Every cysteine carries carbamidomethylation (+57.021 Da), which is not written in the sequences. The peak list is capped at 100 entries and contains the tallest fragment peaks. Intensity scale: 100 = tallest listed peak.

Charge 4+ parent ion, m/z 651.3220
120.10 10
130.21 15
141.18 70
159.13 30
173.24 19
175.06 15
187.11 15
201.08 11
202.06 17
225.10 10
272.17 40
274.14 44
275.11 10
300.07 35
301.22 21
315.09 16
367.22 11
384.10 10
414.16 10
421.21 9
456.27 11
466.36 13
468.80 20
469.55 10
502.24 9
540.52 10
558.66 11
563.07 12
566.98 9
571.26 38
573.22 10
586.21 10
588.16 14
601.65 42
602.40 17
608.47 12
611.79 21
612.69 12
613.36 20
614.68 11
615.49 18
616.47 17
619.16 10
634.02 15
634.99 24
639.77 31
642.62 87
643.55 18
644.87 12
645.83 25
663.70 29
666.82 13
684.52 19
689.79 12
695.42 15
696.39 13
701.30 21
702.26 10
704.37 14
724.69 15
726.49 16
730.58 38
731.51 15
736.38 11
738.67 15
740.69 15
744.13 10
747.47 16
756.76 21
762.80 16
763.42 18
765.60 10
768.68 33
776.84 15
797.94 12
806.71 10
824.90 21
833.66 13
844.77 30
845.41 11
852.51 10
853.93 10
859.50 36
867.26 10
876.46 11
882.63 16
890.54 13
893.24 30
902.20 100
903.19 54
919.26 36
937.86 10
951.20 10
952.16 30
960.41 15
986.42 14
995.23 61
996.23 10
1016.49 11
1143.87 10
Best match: IWNSLSVN[Deamidated]GHSDQVQHDLPAEVR (prob. 0.65) or IWNSLSVNGHSDQVQ[Deamidated]HDLPAEVR (prob. 0.15) or IWNSLSVNGHSDQ[Deamidated]VQHDLPAEVR (prob. 0.15)
Same sequence; the site is what is uncertain.
From protein: Regulatory protein PhyR (phyR, A0A1S1P885); Residues: 63-85; Neutral mass: 2601.259 Da
Peak annotations, assuming the first:
y(16) 2+ or b(16) 2+: 902.20
y(18) 2+: 995.23
y(2): 274.14
y(16) 3+: 601.65
a(2): 272.17
y(5): 571.26
y(20) 3+: 730.58
b(2): 300.07
y(21) 3+: 768.68
imm(W): 159.13
b(6): 701.30
y(6): 684.52
y(13) 2+: 747.47
y(1): 175.06
b(18) 2+: 1016.49
b(3): 414.16
b(6) iso1: 702.26

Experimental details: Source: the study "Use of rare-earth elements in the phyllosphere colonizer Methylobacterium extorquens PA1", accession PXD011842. The biological material was derived from Methylorubrum extorquens PA1. The sample: strain: PA1; material: bacterial cells; setting: in planta (Arabidopsis thaliana phyllosphere). Protein cleavage by trypsin. The peptide ions were fragmented by HCD; the mass spectrometer was Orbitrap Fusion. Fragments were measured at unit resolution, so match them within 0.5 m/z.